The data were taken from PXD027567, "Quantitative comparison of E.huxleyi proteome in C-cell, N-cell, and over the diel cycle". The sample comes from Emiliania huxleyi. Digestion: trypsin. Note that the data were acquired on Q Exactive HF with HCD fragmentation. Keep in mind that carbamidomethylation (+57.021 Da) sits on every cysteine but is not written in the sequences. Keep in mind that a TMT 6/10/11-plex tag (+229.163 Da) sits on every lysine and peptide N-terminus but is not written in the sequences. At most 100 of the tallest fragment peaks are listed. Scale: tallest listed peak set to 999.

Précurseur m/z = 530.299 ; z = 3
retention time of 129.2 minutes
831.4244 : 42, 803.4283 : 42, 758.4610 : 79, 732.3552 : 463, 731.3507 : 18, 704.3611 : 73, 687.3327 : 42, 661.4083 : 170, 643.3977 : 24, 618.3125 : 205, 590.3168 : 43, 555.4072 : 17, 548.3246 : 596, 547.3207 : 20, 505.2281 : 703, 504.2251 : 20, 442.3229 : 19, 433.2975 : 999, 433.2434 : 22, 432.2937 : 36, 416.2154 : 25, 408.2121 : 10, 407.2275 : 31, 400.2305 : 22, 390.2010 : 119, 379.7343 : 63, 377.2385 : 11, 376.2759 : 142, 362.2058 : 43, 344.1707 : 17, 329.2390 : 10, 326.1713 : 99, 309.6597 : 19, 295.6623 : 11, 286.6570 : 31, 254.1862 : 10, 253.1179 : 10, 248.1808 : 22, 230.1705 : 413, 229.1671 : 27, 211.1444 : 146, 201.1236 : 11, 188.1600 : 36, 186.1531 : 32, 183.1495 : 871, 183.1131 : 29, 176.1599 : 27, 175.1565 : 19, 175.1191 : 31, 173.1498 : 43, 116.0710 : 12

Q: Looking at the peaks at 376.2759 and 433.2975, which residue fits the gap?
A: Gap of 57.0216 observed, consistent with residue mass 57.0215 for glycine (G).

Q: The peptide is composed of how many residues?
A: Length: 10 residues.

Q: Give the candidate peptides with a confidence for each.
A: CDLNVPLDGK
Reliability: firm

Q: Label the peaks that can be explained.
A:
ion	m/z
y2	433.2975
int PL-CO	183.1495
b2	505.2281
y3	548.3246
b4	732.3552
tag ion	230.1705
b3	618.3125
y4	661.4083
int PL	211.1444
y1	376.2759
b1	390.2010
int PLD	326.1713
y5	758.4610
a4	704.3611
y5(2+)	379.7343
a3	590.3168
a1	362.2058
a5	803.4283
b5	831.4244
y4-H2O	643.3977

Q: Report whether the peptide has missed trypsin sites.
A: The peptide contains none.